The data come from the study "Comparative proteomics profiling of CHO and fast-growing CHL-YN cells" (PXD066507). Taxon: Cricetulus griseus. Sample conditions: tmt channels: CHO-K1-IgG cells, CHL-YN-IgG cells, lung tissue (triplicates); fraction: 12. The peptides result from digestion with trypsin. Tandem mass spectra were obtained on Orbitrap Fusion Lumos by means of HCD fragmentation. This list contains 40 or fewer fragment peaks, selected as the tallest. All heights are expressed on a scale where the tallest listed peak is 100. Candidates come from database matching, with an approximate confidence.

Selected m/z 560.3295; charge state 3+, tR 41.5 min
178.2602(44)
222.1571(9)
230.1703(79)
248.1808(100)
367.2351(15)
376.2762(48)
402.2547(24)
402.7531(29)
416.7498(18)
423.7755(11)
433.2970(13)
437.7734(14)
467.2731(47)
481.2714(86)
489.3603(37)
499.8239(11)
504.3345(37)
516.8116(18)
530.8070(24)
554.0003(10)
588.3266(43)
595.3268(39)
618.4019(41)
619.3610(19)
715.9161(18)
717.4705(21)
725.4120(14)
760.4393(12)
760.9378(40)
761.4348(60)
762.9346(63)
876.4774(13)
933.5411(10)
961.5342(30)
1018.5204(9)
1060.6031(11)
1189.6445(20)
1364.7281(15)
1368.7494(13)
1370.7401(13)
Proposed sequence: [TMT6plex]-SK[TMT6plex]EAWDAGK[TMT6plex]
Posterior probability: 0.99
Modifications: a TMT 6/10/11-plex tag on the N-terminus, a TMT 6/10/11-plex tag on K2 and a TMT 6/10/11-plex tag on K9
Chemical formula: C67[13C]12H126N15[15N]3O21
Monoisotopic mass: 1677.9659 Da
Error: +0.5 ppm
Matched intensity: 25%
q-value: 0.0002
Organism: Cricetulus griseus
Marked peaks:
| m/z | ion |
|---|---|
| 230.1703 | intact tag |
| 376.2762 | y(1)+ |
| 402.2547 | b(3)++ |
| 433.2970 | y(2)+ |
| 437.7734 | b(4)++ |
| 504.3345 | y(3)+ |
| 588.3266 | b(6)++ |
| 619.3610 | y(4)+ |
| 876.4774 | y(6)+ |